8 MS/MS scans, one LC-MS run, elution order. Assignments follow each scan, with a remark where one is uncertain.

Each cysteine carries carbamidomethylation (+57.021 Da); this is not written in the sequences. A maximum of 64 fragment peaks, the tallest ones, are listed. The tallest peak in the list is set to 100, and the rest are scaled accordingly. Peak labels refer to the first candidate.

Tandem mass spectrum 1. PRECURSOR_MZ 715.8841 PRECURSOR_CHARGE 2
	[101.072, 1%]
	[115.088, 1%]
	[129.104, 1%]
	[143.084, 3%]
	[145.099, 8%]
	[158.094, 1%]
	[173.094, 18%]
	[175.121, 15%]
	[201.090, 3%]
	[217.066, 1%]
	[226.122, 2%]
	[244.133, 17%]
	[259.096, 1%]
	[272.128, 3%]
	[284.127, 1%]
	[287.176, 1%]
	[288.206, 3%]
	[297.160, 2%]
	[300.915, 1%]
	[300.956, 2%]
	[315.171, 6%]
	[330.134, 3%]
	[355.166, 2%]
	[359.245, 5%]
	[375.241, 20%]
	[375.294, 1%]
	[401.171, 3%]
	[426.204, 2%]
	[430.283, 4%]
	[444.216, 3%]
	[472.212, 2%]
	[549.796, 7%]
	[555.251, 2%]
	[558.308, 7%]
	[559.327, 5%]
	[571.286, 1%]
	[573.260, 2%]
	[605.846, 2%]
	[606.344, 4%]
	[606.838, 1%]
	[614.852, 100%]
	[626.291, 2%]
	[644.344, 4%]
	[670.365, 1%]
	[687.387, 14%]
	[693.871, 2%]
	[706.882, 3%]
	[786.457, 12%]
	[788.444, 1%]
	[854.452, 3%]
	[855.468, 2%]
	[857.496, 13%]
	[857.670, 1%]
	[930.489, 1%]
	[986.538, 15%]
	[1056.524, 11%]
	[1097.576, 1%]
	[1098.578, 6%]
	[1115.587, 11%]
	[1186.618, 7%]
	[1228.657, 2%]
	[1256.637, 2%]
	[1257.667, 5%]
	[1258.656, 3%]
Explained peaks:
- 614.852: y11++
- 375.241: y3
- 175.121: y1
- 1056.524: b10
- 549.796: y10-NH3++
- 558.308: y10++
- 1098.578: y10-NH3
- 644.344: y6
- 606.344: y11-NH3++
- 706.882: precursor-H2O++
- 605.846: y11-H2O++
- 1256.637: b12
- 930.489: y8-NH3
- 158.094: y1-NH3
Peptide call: SDIPAFRPGDTVR (confidence 0.90)
Likely also present: TAAAEEAVQEAAIR, 2+, precursor 715.37. Ions: b2 173.094, b3 244.133, y2 288.206, b4 315.171, y3 359.245, y4 430.283, b5 444.216, y5 559.327, b6 573.260, y6 687.387, y7 786.457, y8 857.496, y9 986.538, y10 1115.587, y11 1186.618

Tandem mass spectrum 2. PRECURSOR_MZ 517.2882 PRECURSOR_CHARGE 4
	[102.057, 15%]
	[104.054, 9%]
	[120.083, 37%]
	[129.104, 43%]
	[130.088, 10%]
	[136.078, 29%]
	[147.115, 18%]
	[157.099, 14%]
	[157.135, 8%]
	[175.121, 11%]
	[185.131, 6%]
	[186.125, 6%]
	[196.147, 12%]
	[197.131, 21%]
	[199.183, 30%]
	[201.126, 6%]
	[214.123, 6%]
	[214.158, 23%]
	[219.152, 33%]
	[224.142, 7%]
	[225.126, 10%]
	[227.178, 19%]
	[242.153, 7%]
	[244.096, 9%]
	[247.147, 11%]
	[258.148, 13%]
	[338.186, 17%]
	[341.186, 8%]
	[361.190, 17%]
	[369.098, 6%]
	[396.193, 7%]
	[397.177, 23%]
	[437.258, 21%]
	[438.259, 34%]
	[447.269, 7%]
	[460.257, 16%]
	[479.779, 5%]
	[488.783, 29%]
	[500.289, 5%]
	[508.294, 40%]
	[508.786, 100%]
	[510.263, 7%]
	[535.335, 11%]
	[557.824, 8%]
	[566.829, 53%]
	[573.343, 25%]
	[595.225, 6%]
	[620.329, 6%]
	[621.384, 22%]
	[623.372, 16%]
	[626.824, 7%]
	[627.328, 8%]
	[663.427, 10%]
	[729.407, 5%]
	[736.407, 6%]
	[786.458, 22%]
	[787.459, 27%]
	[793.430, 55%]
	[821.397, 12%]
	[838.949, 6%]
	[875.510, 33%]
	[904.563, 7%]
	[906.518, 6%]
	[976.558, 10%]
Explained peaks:
- 566.829: y10++
- 129.104: y1-H2O
- 438.259: y7++
- 875.510: y7
- 199.183: a2
- 488.783: y8++
- 136.078: imm Y
- 227.178: b2
- 147.115: y1
- 623.372: y11++
- 102.057: imm E
- 258.148: internal-GVT
- 821.397: b7
- 535.335: y4
- 976.558: y8
- 130.088: y1-NH3
- 663.427: y5
- 104.054: imm M
- 341.186: internal-PDK
- 557.824: y10-H2O++
- 447.269: b4
- 838.949: y15++
- 736.407: y13-NH3++
- 479.779: y8-H2O++
- 729.407: internal-PDKPYK
Peptide call: ILYGMNELGVTPDKPYKK (confidence 0.99)

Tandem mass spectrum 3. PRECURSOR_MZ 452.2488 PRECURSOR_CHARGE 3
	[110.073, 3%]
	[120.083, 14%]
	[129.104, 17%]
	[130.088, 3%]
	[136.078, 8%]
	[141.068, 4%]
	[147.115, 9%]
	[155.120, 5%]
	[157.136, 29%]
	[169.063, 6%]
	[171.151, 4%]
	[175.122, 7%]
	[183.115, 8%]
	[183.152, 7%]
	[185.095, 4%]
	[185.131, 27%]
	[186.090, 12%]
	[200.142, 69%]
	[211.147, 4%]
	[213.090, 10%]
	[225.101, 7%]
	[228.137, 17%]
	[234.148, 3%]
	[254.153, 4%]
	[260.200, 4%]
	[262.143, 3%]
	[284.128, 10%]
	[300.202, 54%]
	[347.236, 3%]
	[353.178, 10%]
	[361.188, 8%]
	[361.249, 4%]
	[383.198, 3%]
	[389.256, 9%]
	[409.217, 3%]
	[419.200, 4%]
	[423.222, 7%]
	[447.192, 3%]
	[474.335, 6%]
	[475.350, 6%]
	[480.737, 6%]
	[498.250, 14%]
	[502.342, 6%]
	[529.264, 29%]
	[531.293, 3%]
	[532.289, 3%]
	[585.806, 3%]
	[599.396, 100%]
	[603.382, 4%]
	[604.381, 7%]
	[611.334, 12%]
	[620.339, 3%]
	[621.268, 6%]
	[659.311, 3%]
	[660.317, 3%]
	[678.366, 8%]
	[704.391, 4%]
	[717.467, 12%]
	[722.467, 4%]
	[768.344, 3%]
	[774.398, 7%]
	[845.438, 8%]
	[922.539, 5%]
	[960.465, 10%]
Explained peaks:
- 529.264: y9++
- 157.136: a2
- 185.131: b2
- 498.250: y4
- 611.334: y5
- 960.465: y8
- 284.128: internal-PDA
- 353.178: y9+++
- 845.438: y7
- 136.078: imm Y
- 361.188: y3
- 175.122: y1
- 423.222: y7++
- 774.398: y6
- 480.737: y8++
- 447.192: internal-PDAY
- 110.073: imm H
- 585.806: y10++
Peptide call: ALLPDAYLHGER (confidence 0.99)

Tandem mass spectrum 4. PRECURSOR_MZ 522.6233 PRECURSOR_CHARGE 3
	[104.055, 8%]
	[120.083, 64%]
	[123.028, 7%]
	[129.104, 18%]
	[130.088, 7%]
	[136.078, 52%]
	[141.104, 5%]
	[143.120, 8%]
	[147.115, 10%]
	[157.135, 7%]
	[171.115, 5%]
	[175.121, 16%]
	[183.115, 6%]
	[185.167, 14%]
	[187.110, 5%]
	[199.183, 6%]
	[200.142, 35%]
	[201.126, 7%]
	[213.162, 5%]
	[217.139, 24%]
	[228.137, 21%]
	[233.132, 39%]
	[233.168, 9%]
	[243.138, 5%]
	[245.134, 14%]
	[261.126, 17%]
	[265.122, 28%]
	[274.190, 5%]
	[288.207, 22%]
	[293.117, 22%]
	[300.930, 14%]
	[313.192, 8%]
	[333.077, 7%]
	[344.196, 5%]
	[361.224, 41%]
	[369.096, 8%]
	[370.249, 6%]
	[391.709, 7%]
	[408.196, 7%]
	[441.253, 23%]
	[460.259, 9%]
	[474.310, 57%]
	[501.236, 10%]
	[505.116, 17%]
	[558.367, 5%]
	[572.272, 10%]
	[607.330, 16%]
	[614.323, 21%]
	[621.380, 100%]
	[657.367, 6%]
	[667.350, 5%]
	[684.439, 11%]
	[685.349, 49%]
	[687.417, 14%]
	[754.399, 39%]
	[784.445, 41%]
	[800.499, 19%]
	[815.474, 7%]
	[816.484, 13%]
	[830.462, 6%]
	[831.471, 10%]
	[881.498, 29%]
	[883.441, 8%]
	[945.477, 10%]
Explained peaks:
- 621.380: y5
- 120.083: imm F
- 474.310: y4
- 136.078: imm Y
- 361.224: y3
- 784.445: y6
- 233.132: internal-PY-CO
- 881.498: y7
- 441.253: y7++
- 614.323: b6
- 261.126: internal-PY
- 175.121: y1
- 945.477: b9
- 501.236: b5
- 313.192: internal-GALA
- 391.709: b8++
- 408.196: internal-PYF
- 201.126: internal-IS
- 370.249: internal-KGAL
- 183.115: internal-IS-H2O
- 274.190: y2
- 187.110: internal-SV
- 667.350: b7-H2O
- 344.196: y3-NH3
Peptide call: DEKGALAPYFISVR (confidence 0.99)

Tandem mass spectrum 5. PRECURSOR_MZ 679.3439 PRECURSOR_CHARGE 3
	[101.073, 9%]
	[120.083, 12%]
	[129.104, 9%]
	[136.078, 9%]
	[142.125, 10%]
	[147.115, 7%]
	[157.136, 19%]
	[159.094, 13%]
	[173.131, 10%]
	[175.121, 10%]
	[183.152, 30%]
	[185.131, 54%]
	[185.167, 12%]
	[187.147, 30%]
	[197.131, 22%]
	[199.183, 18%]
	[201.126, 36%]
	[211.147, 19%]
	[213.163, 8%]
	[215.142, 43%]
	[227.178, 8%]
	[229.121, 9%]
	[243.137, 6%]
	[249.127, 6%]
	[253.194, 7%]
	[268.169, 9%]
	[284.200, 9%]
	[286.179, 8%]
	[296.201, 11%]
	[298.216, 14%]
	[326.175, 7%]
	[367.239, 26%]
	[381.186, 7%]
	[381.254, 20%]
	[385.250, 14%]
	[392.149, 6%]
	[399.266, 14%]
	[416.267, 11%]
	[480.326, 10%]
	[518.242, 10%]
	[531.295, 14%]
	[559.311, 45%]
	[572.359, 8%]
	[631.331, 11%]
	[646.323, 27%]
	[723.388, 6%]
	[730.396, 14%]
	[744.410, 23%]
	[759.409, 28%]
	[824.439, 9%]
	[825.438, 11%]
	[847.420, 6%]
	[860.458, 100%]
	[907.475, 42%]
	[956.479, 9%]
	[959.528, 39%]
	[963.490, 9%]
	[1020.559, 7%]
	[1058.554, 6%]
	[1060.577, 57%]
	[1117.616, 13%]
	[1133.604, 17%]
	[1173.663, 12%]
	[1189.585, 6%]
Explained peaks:
- 215.142: b2
- 187.147: a2
- 197.131: b2-H2O
- 730.396: y6
- 120.083: imm F
- 631.331: y5
- 518.242: y4
- 129.104: y1-H2O
- 101.073: imm Q
- 326.175: b3-H2O
- 147.115: y1
- 381.186: y3
- 1189.585: y10
Peptide call: LTEFDLQMDNVVLHM[Oxidation]SK (confidence 0.90)
Likely also present: IAITVTIDDAVAR, 2+, precursor 679.40. Ions: y1 175.121, b2 185.131, b3 298.216, b4 399.266, y4 416.267, y5 531.295, y6 646.323, y7 759.409, y8 860.458, y9 959.528, y10 1060.577, y11 1173.663

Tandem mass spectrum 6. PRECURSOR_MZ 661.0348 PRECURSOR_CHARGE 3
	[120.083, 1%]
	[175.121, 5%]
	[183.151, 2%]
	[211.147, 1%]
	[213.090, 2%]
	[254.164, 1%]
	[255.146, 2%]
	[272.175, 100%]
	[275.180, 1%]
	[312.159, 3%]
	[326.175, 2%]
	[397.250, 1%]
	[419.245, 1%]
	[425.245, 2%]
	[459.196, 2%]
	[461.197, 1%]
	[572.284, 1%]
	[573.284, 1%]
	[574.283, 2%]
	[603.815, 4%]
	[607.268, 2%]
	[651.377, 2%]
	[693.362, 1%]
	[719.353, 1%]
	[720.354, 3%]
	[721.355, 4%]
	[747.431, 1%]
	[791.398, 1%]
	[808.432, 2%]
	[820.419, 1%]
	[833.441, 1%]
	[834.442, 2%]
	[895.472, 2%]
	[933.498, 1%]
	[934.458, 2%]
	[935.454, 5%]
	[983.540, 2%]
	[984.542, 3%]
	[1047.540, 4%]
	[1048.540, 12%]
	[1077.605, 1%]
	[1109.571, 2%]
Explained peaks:
- 808.432: y8
- 791.398: b6
- 1077.605: y11
- 419.245: b3
Peptide call: RVYPM[Oxidation]QIGLVYDALAAGK (confidence 0.60); else other (confidence 0.40)

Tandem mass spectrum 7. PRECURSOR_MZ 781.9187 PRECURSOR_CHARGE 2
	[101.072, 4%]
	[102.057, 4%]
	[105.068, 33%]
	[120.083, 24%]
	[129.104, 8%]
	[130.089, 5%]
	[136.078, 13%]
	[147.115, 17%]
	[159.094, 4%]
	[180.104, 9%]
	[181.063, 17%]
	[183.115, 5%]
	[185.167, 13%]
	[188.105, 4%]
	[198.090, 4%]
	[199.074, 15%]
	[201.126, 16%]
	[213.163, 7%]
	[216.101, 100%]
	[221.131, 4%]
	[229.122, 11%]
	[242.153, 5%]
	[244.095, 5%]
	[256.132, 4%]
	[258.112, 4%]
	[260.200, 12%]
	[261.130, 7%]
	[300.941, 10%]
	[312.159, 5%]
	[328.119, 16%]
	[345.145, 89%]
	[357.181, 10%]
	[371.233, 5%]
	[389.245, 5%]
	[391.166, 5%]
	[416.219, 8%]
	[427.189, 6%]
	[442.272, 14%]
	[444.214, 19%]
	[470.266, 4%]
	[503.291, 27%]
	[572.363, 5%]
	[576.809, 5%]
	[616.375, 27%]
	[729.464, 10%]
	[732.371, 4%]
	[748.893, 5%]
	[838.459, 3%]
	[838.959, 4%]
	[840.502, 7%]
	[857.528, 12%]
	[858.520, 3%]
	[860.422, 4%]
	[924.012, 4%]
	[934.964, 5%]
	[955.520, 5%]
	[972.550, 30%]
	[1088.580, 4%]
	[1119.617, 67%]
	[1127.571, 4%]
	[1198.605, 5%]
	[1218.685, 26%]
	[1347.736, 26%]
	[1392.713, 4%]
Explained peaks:
- 216.101: b2
- 345.145: b3
- 1119.617: y9
- 972.550: y8
- 503.291: y4
- 616.375: y5
- 1218.685: y10
- 1347.736: y11
- 120.083: imm F
- 444.214: b4
- 147.115: y1
- 328.119: b3-NH3
- 201.126: internal-EV-CO
- 199.074: b2-NH3
- 857.528: y7
- 260.200: y2
- 229.122: internal-EV
- 357.181: internal-QEV
- 729.464: y6
- 416.219: a4
- 129.104: y1-H2O
- 840.502: y7-NH3
- 427.189: b4-NH3
- 371.233: y3-H2O
- 244.095: internal-DQ
- 130.089: y1-NH3
- 389.245: y3
- 391.166: internal-FDQ
- 955.520: y8-NH3
- 242.153: internal-QI
- 470.266: internal-DQIL
- 188.105: a2
- 102.057: imm E
- 258.112: internal-QE
- 198.090: b2-H2O
- 101.072: imm Q
Peptide call: SQEVFDQILNEIK (confidence 0.99)

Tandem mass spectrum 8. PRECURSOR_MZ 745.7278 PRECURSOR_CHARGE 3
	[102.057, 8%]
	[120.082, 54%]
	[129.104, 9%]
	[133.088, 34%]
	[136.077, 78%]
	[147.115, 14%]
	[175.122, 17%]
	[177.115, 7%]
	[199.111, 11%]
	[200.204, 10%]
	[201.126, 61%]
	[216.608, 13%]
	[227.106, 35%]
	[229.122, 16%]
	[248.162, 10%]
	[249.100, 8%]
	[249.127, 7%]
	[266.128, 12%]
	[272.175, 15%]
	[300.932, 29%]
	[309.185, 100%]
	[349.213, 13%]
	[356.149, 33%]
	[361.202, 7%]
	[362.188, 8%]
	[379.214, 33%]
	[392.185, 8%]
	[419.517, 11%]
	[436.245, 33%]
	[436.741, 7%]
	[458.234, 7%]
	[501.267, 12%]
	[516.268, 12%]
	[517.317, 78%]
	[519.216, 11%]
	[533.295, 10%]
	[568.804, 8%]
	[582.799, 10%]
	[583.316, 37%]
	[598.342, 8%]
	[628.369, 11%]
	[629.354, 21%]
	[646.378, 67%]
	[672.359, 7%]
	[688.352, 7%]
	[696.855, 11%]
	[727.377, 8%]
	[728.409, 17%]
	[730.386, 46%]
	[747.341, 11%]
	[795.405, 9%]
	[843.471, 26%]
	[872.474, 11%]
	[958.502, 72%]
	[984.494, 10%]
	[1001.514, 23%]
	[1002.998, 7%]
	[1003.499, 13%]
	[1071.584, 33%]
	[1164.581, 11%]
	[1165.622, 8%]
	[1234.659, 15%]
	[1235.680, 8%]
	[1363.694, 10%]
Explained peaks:
- 136.077: imm Y
- 958.502: y8
- 646.378: b6
- 201.126: internal-LD-CO
- 120.082: imm F
- 730.386: y6
- 583.316: y5
- 227.106: internal-PE
- 1071.584: y9
- 379.214: b3
- 436.245: y4
- 356.149: internal-PEE
- 843.471: y7
- 1001.514: b9
- 629.354: b6-NH3
- 229.122: internal-LD
- 1234.659: y10
- 147.115: y1
- 349.213: y3
- 516.268: b5-NH3
- 501.267: b9++
- 266.128: b2
- 696.855: b12++
- 519.216: internal-PEEY
- 199.111: internal-PE-CO
- 1164.581: b10
- 628.369: b6-H2O
- 872.474: b8
- 984.494: b9-NH3
- 582.799: b10++
- 248.162: y2
- 533.295: b5
- 1363.694: y11
- 795.405: y13++
- 129.104: y1-H2O
- 102.057: imm E
- 249.100: b2-NH3
- 362.188: b3-NH3
- 392.185: internal-YLD
- 361.202: b3-H2O
- 436.741: b8++
Peptide call: QHLPGLPEEYLDLFFSTTK (confidence 0.99)

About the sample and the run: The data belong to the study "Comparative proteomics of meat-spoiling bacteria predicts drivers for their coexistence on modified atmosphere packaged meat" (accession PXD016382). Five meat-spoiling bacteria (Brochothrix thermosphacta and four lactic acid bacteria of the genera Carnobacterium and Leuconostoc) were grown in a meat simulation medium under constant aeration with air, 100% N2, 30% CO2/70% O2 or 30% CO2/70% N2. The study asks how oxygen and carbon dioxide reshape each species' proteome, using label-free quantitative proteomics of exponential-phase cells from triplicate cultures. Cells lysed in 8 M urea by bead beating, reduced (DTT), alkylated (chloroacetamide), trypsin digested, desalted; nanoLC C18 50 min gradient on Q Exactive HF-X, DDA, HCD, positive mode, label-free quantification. Experimental condition: material: bacterial cells; medium: meat simulation medium; time: exponential growth phase. The enzyme used for digestion was trypsin. Recorded with HCD fragmentation (instrument: Q Exactive HF-X).